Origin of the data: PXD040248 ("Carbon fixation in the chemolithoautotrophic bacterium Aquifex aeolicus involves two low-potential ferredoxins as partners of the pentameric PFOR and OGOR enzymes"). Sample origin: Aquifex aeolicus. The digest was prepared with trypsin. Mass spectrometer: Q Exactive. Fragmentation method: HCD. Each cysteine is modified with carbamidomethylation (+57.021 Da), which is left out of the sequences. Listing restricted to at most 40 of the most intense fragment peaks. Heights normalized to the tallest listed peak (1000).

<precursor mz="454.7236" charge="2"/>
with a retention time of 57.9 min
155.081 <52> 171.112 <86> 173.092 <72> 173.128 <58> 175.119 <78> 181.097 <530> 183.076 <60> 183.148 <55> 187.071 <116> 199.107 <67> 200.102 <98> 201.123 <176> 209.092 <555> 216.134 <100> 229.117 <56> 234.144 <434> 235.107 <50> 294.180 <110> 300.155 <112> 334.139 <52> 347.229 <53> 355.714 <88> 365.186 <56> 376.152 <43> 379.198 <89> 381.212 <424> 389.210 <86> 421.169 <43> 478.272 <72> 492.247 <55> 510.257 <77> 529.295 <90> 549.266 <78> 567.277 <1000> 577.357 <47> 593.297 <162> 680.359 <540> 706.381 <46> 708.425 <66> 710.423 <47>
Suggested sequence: DSIDIM(+15.99)AK
Confidence in the match: probable
Elemental formula: C37H65N9O15S; Theoretical neutral mass: 907.4321 Da; Error: +0.6 ppm; Explained intensity: 10%; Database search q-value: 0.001; From protein: Bifunctional purine biosynthesis protein PurH (purH, O67775); Position in protein: 460-467; Order not fixed by the main ion series: D1-S2, M6-K8
Assignments:
155.081 <52>[unknown] 171.112 <86>[unknown] 173.092 <72>[unknown] 173.128 <58>[unknown] 175.119 <78>[unknown] 181.097 <530>[unknown] 183.076 <60>[unknown] 183.148 <55>[unknown] 187.071 <116>[unknown] 199.107 <67>[unknown] 200.102 <98>[unknown] 201.123 <176>[y2-NH3] 209.092 <555>[unknown] 216.134 <100>[unknown] 229.117 <56>[unknown] 234.144 <434>[unknown] 235.107 <50>[unknown] 294.180 <110>[unknown] 300.155 <112>[unknown] 334.139 <52>[unknown] 347.229 <53>[unknown] 355.714 <88>[unknown] 365.186 <56>[y3] 376.152 <43>[unknown] 379.198 <89>[unknown] 381.212 <424>[unknown] 389.210 <86>[unknown] 421.169 <43>[unknown] 478.272 <72>[y4] 492.247 <55>[unknown] 510.257 <77>[unknown] 529.295 <90>[y5-CH4SO] 549.266 <78>[unknown] 567.277 <1000>[unknown] 577.357 <47>[unknown] 593.297 <162>[y5] 680.359 <540>[unknown] 706.381 <46>[y6] 708.425 <66>[unknown] 710.423 <47>[unknown]